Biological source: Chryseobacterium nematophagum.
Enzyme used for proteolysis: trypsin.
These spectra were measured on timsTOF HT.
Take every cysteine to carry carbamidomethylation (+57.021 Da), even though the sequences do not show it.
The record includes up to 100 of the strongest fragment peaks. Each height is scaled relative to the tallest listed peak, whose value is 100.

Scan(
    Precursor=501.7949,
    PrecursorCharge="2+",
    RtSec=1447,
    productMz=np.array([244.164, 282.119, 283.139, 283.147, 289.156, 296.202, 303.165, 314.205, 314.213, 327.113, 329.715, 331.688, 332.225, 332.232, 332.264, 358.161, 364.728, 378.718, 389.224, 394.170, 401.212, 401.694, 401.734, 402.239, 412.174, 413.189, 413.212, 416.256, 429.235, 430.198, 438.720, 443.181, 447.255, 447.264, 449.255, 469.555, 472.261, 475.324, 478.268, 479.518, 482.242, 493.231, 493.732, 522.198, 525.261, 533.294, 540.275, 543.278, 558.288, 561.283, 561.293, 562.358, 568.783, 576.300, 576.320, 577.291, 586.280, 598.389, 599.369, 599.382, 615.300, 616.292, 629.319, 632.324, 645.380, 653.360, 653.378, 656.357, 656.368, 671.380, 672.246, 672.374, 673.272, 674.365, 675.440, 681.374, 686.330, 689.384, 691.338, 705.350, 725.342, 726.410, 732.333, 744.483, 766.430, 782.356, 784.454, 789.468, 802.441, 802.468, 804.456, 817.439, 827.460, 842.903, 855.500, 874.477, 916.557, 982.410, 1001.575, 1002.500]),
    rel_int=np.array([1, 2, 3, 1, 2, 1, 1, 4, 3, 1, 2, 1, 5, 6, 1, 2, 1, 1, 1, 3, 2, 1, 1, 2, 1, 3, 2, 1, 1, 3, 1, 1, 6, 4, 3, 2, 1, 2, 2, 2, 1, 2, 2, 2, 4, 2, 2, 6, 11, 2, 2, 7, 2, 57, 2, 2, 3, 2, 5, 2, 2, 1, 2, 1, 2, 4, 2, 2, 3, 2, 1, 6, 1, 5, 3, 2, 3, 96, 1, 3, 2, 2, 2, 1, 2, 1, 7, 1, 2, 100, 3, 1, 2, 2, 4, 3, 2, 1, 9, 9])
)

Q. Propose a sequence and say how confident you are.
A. SLLIEDGKK
Probability correct: 0.99

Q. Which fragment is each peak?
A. 802.468 = y7, 689.384 = y6, 576.300 = y5, 558.288 = y5-18, 784.454 = y7-18, 447.255 = y4, 332.232 = y3, 314.205 = b3, 653.360 = b6-18, 358.161 = int. IED, 671.380 = y6-18, 296.202 = b3-18, 401.734 = y7^2